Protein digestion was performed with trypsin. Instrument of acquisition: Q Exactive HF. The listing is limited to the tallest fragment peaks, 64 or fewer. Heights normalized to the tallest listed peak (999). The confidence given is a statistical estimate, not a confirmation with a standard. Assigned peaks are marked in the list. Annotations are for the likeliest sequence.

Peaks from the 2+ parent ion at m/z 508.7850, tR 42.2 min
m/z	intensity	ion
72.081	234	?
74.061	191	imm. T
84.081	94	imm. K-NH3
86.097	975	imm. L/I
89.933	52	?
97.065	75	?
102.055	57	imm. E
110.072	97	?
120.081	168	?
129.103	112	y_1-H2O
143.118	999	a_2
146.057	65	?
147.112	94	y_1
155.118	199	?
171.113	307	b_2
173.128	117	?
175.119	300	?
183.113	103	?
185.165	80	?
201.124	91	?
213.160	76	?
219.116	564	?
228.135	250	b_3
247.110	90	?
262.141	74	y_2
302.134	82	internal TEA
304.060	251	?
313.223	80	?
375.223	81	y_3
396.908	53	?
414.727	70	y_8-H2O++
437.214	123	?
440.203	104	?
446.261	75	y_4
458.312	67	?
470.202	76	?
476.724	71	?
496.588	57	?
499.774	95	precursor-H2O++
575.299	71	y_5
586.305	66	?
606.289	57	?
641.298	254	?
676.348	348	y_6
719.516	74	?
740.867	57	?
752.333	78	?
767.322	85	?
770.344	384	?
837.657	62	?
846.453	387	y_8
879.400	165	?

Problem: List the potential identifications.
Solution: GLGLTEAIDK
Reliability: 0.99